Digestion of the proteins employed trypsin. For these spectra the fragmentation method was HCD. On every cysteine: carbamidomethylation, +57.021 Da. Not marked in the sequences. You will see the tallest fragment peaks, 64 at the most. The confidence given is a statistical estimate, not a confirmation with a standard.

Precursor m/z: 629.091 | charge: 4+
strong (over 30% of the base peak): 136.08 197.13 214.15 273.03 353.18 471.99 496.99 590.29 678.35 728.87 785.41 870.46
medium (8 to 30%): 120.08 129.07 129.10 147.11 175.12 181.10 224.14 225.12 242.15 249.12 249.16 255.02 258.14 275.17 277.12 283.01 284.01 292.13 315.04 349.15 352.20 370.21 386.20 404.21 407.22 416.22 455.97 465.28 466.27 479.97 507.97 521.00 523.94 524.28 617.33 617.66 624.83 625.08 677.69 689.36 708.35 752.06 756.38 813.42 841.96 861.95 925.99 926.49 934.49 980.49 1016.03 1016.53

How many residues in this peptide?
It contains 21 residues.

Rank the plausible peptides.
QLQIYQGILTASRQSHVWEQK (very high, 99%)

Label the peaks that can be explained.
129.10 -> y1-H2O | 136.08 -> immonium Y | 147.11 -> y1 | 214.15 -> a2 | 224.14 -> b2-H2O | 225.12 -> b2-NH3 | 242.15 -> b2 | 258.14 -> y2-NH3 | 275.17 -> y2 | 292.13 -> YQ internal | 349.15 -> YQG internal | 352.20 -> b3-H2O | 353.18 -> b3-NH3 | 370.21 -> b3 | 386.20 -> y3-H2O | 404.21 -> y3 | 416.22 -> TASR internal | 465.28 -> b4-H2O | 466.27 -> b4-NH3 | 523.94 -> y13^3+ | 524.28 -> y13^3+ 13C | 590.29 -> y4 | 624.83 -> prec-NH3^4+ | 625.08 -> prec-NH3^4+ 13C | 677.69 -> y17^3+ | 678.35 -> y11^2+ | 689.36 -> y5 | 728.87 -> y12^2+ | 785.41 -> y13^2+ | 813.42 -> b7-H2O | 841.96 -> y14^2+ | 861.95 -> y15-NH3^2+ | 870.46 -> y15^2+ | 925.99 -> y16-NH3^2+ | 934.49 -> y16^2+ | 1016.03 -> y17^2+ | 1016.53 -> y17^2+ 13C

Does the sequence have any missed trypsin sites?
missed=1; after R13.

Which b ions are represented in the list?
b2 and b3.